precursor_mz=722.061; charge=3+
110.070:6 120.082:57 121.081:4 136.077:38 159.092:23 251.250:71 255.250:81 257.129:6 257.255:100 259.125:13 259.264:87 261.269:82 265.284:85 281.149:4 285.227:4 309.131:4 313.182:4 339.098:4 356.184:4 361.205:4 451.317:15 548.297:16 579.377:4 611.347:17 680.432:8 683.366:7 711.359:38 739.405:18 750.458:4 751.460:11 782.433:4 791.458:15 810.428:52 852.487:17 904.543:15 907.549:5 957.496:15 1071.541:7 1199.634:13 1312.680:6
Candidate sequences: {"(+304.21)-NEYVFNQLLQC(+57.02)K(+304.21)": 0.99}
Share of listed intensity explained: 32% | Bonds covered: 9 of 11 | Observed mass: 2163.161 Da
Ion assignments: 451.317 y1, 611.347 y2, 739.405 y3, 852.487 y4, 548.297 b2, 711.359 b3, 810.428 b4, 957.496 b5, 1071.541 b6, 1312.680 b8, 683.366 a3, 782.433 a4, 120.082 immonium F, 136.077 immonium Y

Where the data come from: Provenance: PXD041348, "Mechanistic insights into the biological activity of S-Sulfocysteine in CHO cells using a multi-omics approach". In terms of species, the sample is from Cricetulus griseus. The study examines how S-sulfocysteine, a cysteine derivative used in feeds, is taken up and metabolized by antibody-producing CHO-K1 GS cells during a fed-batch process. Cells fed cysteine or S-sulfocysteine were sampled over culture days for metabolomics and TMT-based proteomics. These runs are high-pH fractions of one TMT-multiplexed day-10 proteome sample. Recorded for this sample: run type: fraction series; strain: CHO-K1 GS; material: cells; extract: tryptic peptides, high pH reversed-phase fraction; fraction: fraction 4. Enzyme used for proteolysis: trypsin. Run on timsTOF Pro.